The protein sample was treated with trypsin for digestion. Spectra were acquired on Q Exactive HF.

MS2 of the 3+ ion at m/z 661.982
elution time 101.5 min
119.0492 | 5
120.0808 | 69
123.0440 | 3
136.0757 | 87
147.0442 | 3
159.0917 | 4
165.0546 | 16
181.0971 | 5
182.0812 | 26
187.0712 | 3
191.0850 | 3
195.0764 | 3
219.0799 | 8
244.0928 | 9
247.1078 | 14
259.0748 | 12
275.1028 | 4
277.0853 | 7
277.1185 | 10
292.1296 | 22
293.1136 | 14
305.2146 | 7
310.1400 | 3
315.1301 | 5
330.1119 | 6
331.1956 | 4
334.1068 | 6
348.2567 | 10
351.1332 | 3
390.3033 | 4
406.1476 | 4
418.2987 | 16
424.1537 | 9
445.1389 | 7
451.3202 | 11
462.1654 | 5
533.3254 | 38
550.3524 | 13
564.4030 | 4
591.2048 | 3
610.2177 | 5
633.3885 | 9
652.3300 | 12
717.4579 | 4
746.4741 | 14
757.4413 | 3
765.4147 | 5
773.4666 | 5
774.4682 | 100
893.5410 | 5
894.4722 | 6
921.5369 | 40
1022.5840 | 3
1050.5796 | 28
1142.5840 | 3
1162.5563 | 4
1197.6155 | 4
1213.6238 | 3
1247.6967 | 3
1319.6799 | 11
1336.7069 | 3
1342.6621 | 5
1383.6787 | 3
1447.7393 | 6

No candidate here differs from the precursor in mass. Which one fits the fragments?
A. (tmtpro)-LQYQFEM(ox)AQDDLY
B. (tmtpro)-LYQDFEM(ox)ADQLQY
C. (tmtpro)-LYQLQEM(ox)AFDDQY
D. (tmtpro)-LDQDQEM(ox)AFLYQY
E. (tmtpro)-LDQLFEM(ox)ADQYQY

Option: E; peptide: (tmtpro)-LDQLFEM(ox)ADQYQY. Matched b and y ions: 2 for A, 3 for B, 3 for C, 4 for D and 9 for E.

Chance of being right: 99%
What each peak is: immonium F 120.0808; immonium Y 136.0757; y1 182.0812; int. AD 187.0712; int. M(ox)A-CO 191.0850; int. M(ox)A 219.0799; int. DQ 244.0928; int. EM(ox)-H2O 259.0748; int. EM(ox) 277.0853; int. FE 277.1185; y2-H2O 292.1296; y2-NH3 293.1136; whole tag 305.2146; y2 310.1400; int. ADQ 315.1301; int. M(ox)AD 334.1068; a1 390.3033; b1 418.2987; int. FEM(ox) 424.1537; int. M(ox)ADQ 462.1654; b2 533.3254; a3 633.3885; a4 746.4741; b4-NH3 757.4413; b4 774.4682; a5 893.5410; b5 921.5369; a6 1022.5840; b6 1050.5796; b7 1197.6155; b9-CH4SO 1319.6799; b9 1383.6787; b10-CH4SO 1447.7393